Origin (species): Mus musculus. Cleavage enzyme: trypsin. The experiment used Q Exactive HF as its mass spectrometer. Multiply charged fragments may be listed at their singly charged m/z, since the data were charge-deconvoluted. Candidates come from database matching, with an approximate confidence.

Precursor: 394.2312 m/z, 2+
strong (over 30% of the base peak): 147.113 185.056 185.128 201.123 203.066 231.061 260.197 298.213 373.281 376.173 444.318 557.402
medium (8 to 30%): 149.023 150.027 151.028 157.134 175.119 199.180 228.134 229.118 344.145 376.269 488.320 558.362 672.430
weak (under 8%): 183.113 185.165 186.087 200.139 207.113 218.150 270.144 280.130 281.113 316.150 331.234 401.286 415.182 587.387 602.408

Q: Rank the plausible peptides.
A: {"DDLALLK": "strong", "DDIALLK": "very weak", "DDIAILK": "very weak"}

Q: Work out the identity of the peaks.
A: 147.113 [y1]; 260.197 [y2]; 373.281 [y3]; 444.318 [y4]; 557.402 [y5]; 672.430 [y6]; 231.061 [b2]; 344.145 [b3]; 415.182 [b4]; 203.066 [a2]; 316.150 [a3]; 157.134 [int(LA-CO)]; 185.128 [int(LA)]; 201.123 [int(DL-CO)]; 229.118 [int(DL)]; 298.213 [int(LAL)]

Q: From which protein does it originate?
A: ATP-dependent RNA helicase SUPV3L1, mitochondrial (Supv3l1, Q80YD1), residues 489 to 495 (shared; other genes: 3).

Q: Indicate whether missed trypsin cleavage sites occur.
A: No missed cleavages.

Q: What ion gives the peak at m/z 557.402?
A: The signal at m/z 557.402 is annotated y5: the last 5 residues (LALLK), charge 1+.

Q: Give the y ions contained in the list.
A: y1, y2, y3, y4, y5 and y6.